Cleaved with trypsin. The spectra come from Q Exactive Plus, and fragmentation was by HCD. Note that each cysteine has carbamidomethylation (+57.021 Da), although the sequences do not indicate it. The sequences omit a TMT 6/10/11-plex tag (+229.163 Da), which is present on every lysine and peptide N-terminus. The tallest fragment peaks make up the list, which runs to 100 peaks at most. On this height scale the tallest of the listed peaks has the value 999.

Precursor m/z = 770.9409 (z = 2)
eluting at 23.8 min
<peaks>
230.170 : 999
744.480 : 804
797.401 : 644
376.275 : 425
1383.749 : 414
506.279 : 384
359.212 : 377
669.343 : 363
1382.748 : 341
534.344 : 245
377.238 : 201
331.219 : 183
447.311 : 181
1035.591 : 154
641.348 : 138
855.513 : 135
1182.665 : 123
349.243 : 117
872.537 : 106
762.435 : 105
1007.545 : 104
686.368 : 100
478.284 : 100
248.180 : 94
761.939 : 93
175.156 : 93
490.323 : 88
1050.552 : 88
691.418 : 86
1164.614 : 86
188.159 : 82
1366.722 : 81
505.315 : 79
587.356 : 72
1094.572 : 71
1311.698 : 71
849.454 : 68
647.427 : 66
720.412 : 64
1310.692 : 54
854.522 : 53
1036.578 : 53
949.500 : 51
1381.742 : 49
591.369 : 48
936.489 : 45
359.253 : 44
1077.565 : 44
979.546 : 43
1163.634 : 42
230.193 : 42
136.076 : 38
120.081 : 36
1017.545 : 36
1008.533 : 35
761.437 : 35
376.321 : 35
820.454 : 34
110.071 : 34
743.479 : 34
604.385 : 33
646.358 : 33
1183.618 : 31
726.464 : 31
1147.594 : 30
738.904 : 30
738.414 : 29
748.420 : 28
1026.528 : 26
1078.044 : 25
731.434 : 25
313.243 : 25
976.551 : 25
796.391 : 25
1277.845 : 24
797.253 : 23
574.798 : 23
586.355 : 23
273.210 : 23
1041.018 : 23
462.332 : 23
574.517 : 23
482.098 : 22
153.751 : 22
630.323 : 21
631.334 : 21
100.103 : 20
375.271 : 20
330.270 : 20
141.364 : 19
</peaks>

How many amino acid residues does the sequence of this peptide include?
The peptide has 9 residues.

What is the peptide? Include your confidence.
EFYQPLSAK
Conf.: confident, 99%

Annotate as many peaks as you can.
376.275 y1+ +K; 447.311 y2+ +A; 534.344 y3+ +S; 647.427 y4+ +L; 744.480 y5+ +P; 872.537 y6+ +Q; 1182.665 y8+ +FY; 359.212 b1+ +E; 506.279 b2+ +F; 669.343 b3+ +Y; 797.401 b4+ +Q; 1007.545 b6+ +PL; 1094.572 b7+ +S; 726.464 y5-H2O+; 854.522 y6-H2O+; 855.513 y6-NH3+; 1147.594 b8-H2O+; 331.219 a1+; 478.284 a2+; 641.348 a3+; 979.546 a6+; 761.939 p-H2O++; 762.435 p-NH3++; 120.081 immonium F; 136.076 immonium Y; 230.170 cleaved tag

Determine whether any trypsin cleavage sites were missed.
No site was missed.